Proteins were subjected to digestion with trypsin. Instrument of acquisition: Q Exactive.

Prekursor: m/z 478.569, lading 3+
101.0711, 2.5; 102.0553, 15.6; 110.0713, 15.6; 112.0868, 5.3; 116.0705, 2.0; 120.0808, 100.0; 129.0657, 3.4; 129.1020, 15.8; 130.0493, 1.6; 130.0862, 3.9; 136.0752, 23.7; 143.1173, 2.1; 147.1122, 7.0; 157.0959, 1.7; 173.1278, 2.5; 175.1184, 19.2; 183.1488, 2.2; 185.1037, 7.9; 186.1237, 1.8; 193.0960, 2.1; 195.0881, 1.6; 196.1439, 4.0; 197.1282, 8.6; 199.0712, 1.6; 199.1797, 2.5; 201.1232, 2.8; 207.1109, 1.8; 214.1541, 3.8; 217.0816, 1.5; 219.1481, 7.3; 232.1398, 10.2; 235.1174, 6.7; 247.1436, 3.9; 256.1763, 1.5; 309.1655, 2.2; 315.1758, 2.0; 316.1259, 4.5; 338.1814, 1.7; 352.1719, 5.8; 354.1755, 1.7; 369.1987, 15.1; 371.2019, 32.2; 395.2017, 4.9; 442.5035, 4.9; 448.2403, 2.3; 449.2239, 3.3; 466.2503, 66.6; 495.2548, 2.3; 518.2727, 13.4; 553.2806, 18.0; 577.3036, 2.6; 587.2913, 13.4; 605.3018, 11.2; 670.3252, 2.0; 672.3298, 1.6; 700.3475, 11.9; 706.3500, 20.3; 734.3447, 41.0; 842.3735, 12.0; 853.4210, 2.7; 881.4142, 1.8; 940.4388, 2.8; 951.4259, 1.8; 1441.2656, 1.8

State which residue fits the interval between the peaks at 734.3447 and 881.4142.
The spacing comes out at 147.0695. That corresponds to phenylalanine (F), residue mass 147.0684.

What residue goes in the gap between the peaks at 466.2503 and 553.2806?
The gap amounts to 87.0303; the matching residue is serine (S) at residue mass 87.0320.

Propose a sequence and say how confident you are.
{"RVDFSEFSPHGR": "secure, 99%"}

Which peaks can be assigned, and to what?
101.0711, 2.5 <?>; 102.0553, 15.6 <imm. E>; 110.0713, 15.6 <imm. H>; 112.0868, 5.3 <imm. R-17>; 116.0705, 2.0 <?>; 120.0808, 100.0 <b2-17^2+>; 129.0657, 3.4 <?>; 129.1020, 15.8 <?>; 130.0493, 1.6 <?>; 130.0862, 3.9 <?>; 136.0752, 23.7 <?>; 143.1173, 2.1 <?>; 147.1122, 7.0 <?>; 157.0959, 1.7 <?>; 173.1278, 2.5 <?>; 175.1184, 19.2 <y1>; 183.1488, 2.2 <?>; 185.1037, 7.9 <y3^2+>; 186.1237, 1.8 <?>; 193.0960, 2.1 <?>; 195.0881, 1.6 <HG internal>; 196.1439, 4.0 <?>; 197.1282, 8.6 <?>; 199.0712, 1.6 <SE-18 internal>; 199.1797, 2.5 <?>; 201.1232, 2.8 <?>; 207.1109, 1.8 <?>; 214.1541, 3.8 <?>; 217.0816, 1.5 <SE internal>; 219.1481, 7.3 <?>; 232.1398, 10.2 <y2>; 235.1174, 6.7 <PH internal>; 247.1436, 3.9 <?>; 256.1763, 1.5 <b2>; 309.1655, 2.2 <?>; 315.1758, 2.0 <?>; 316.1259, 4.5 <?>; 338.1814, 1.7 <?>; 352.1719, 5.8 <y3-17>; 354.1755, 1.7 <b3-17>; 369.1987, 15.1 <y3>; 371.2019, 32.2 <b3>; 395.2017, 4.9 <?>; 442.5035, 4.9 <?>; 448.2403, 2.3 <y4-18>; 449.2239, 3.3 <y4-17>; 466.2503, 66.6 <y4>; 495.2548, 2.3 <?>; 518.2727, 13.4 <b4>; 553.2806, 18.0 <y5>; 577.3036, 2.6 <a5>; 587.2913, 13.4 <b5-18>; 605.3018, 11.2 <b5>; 670.3252, 2.0 <?>; 672.3298, 1.6 <?>; 700.3475, 11.9 <y6>; 706.3500, 20.3 <a6>; 734.3447, 41.0 <b6>; 842.3735, 12.0 <?>; 853.4210, 2.7 <a7>; 881.4142, 1.8 <b7>; 940.4388, 2.8 <?>; 951.4259, 1.8 <b8-17>; 1441.2656, 1.8 <?>

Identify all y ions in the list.
y1, y2, y3, y4, y5 and y6.

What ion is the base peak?
m/z 120.0808 is identified as b2-17^2+, representing the first 2 residues (RV), charge 2+ after loss of ammonia.

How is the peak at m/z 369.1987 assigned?
Ion y3 is the peak at m/z 369.1987: the last 3 residues (HGR), charge 1+.

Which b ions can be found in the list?
b2, b3, b4, b5, b6 and b7.